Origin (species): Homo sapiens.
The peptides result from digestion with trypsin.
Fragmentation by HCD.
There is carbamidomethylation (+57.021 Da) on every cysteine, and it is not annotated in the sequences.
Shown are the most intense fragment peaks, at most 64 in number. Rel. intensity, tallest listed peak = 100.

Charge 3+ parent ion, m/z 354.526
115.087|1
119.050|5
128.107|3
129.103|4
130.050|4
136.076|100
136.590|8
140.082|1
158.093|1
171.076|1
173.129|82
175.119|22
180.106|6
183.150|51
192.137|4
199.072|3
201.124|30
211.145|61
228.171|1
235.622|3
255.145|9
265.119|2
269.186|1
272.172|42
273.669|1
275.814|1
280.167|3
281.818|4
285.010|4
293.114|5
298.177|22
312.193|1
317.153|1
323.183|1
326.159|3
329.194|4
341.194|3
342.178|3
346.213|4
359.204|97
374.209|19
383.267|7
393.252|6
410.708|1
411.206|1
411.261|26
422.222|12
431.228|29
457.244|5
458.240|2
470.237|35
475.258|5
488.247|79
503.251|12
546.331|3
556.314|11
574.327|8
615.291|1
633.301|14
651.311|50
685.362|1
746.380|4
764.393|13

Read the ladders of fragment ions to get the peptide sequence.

The neutral mass is 1060.556 Da for the 3+ precursor at m/z 354.526.

Start at 19.018 (water plus a proton) and follow the y series from the C-terminus:
y1 175.119: +156.101 = R
y2 272.172: +97.053 = P
y3 359.204: +87.032 = S
y4 488.247: +129.043 = E
y5 651.311: +163.064 = Y
y6 764.393: +113.082 = L/I
Step from the last y ion to MH+: 297.17 = a gap of unknown composition

b fragments, read from the N-terminus, starting with one proton (1.007):
b2 201.124: +200.117 = possibly L/I + S, or T + V (order not shown)
b3 298.177: +97.053 = P
b4 411.261: +113.084 = L/I
b5 574.327: +163.066 = Y

Result: {200.117}PLYESPR, incomplete where a mass is shown. L stands for leucine or isoleucine, which have the same mass.

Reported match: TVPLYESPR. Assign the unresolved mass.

TV weighs 200.116, for the gap of 200.117.
Whole peptide: calculated 1060.555 Da, measured 1060.556.

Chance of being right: 99%
Ion assignments: [(136.076, "imm. Y"), (136.590, "y2++"), (158.093, "y1-NH3"), (173.129, "a2"), (175.119, "y1"), (180.106, "y3++"), (183.150, "PL-CO internal"), (201.124, "b2"), (211.145, "PL internal"), (235.622, "y4-H2O++"), (255.145, "y2-NH3"), (265.119, "YE-CO internal"), (272.172, "y2"), (280.167, "b3-H2O"), (293.114, "YE internal"), (298.177, "b3"), (317.153, "y5-H2O++"), (326.159, "y5++"), (341.194, "y3-H2O"), (342.178, "y3-NH3"), (359.204, "y3"), (374.209, "PLY internal"), (383.267, "a4"), (393.252, "b4-H2O"), (411.261, "b4"), (422.222, "y7-H2O++"), (431.228, "y7++"), (470.237, "y4-H2O"), (488.247, "y4"), (503.251, "PLYE internal"), (546.331, "a5"), (556.314, "b5-H2O"), (574.327, "b5"), (633.301, "y5-H2O"), (651.311, "y5"), (685.362, "b6-H2O"), (746.380, "y6-H2O"), (764.393, "y6")]